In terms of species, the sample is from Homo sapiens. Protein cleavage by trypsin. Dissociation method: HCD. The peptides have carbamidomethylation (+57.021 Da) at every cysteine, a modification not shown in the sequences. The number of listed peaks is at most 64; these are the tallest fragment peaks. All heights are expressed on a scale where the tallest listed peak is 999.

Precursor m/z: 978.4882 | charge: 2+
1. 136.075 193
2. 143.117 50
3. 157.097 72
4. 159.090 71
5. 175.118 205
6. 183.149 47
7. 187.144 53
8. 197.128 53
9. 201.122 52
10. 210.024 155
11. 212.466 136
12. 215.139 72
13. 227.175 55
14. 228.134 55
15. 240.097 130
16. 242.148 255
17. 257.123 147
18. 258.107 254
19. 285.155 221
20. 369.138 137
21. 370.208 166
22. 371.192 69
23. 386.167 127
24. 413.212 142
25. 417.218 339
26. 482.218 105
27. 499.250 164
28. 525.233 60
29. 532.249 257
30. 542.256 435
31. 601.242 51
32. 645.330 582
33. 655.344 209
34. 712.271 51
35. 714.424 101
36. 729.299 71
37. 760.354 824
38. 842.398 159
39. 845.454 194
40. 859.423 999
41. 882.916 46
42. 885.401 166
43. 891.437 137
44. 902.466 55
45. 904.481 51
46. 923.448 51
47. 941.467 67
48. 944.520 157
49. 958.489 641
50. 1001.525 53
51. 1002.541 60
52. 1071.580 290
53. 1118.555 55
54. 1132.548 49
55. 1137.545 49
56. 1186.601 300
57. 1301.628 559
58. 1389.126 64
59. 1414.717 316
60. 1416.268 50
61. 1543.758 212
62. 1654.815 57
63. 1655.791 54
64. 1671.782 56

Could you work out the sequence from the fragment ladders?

Neutral precursor mass: 1954.962 Da, from m/z 978.4882 at charge 2+.

Reading the y ions from the C-terminus, with water plus a proton (19.018) as the start:
y1 175.118: +156.100 = R
y3 417.218: +242.100 = possibly N + Q
y4 532.249: +115.031 = D
y5 645.330: +113.081 = L/I
y6 760.354: +115.024 = D
y7 859.423: +99.069 = V
y8 958.489: +99.066 = V
y9 1071.580: +113.091 = L/I
y10 1186.601: +115.021 = D
y11 1301.628: +115.027 = D
y12 1414.717: +113.089 = L/I
y13 1543.758: +129.041 = E
Last y -> MH+ (whole peptide): 412.21 = an unassigned stretch

Beginning at a proton (1.007), read the b ions from the N-terminus:
b? 157.097: +156.090 = possibly R, or G + V
b? 285.155: +128.058 = Q
b? 413.212: +128.057 = Q
b? 542.256: +129.044 = E
b? 655.344: +113.088 = L/I
b? 885.401: +230.057 = a mass that would fit D + D

These steps get as far as {156.090}QQELDDLVVDLD{242.100}R, leaving the gaps open. Mass does not tell L from I, so L stands for either.

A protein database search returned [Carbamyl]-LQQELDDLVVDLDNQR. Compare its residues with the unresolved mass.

156.090 = [Carbamyl]-L (calculated 156.090)
242.100 = NQ (calculated 242.102)
Whole peptide: calculated 1954.960 Da, measured 1954.962.

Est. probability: 99%
Labelled peaks: 157.097 [b1], 175.118 [y1], 240.097 [internal QE-H2O], 257.123 [internal QQ], 258.107 [internal QE], 285.155 [b2], 371.192 [internal QEL], 386.167 [internal QQE], 413.212 [b3], 417.218 [y3], 499.250 [internal QQEL], 525.233 [b4-NH3], 532.249 [y4], 542.256 [b4], 645.330 [y5], 655.344 [b5], 760.354 [y6], 842.398 [y7-NH3], 859.423 [y7], 885.401 [b7], 891.437 [y15-H2O++], 941.467 [y8-NH3], 958.489 [y8], 1071.580 [y9], 1186.601 [y10], 1301.628 [y11], 1414.717 [y12], 1543.758 [y13]